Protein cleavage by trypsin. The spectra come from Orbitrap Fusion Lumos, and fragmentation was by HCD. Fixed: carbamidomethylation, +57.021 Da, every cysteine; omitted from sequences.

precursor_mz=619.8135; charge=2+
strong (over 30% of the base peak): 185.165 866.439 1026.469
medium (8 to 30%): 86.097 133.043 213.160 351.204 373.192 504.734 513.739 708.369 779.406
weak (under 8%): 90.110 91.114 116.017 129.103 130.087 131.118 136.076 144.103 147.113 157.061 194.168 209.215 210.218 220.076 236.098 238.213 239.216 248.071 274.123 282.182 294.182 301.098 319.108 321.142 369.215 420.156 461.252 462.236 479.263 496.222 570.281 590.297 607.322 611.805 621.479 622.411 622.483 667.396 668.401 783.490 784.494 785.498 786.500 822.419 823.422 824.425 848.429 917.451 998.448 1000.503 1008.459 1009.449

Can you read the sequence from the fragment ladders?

The neutral mass of the precursor (m/z 619.8135, 2+) is 1237.612 Da.

y ladder from the C-terminus, baseline water + proton = 19.018:
y1 147.113: +128.095 = K
y2 294.182: +147.069 = F
y3 351.204: +57.022 = G
y4 479.263: +128.059 = Q
y5 607.322: +128.059 = Q
y6 708.369: +101.047 = T
y7 779.406: +71.037 = A
y8 866.439: +87.033 = S
y9 1026.469: +160.030 = C(+57.02)
Beyond the last y ion, up to the whole peptide (MH+): 212.15 = a gap (could be L/I + V, in either order)

b ions in order from the N-terminus, measured from a proton (1.007):
b2 213.160: +212.153 = a gap (could be L/I + V, in either order)
b3 373.192: +160.032 = C(+57.02)

These singly charged ions give only part of the sequence: [212.153 Da]CSATQQGFK.

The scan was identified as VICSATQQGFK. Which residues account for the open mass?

The gap of 212.153 is VI, calculated 212.152.
Whole peptide: calculated 1237.613 Da, measured 1237.612.

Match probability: 0.99
Fragment assignments: 86.10 imm L/I; 129.10 y1-H2O; 130.09 y1-NH3; 133.04 imm C(cam); 147.11 y1; 185.17 a2; 213.16 b2; 220.08 int(CS-CO); 248.07 int(CS); 274.12 int(IC); 294.18 y2; 301.10 int(CSA-H2O); 319.11 int(CSA); 351.20 y3; 373.19 b3; 420.16 int(CSAT); 461.25 y4-H2O; 462.24 y4-NH3; 479.26 y4; 504.73 y9-H2O(2+); 513.74 y9(2+); 570.28 y10(2+); 590.30 y5-NH3; 607.32 y5; 708.37 y6; 779.41 y7; 848.43 y8-H2O; 866.44 y8; 1008.46 y9-H2O; 1009.45 y9-NH3; 1026.47 y9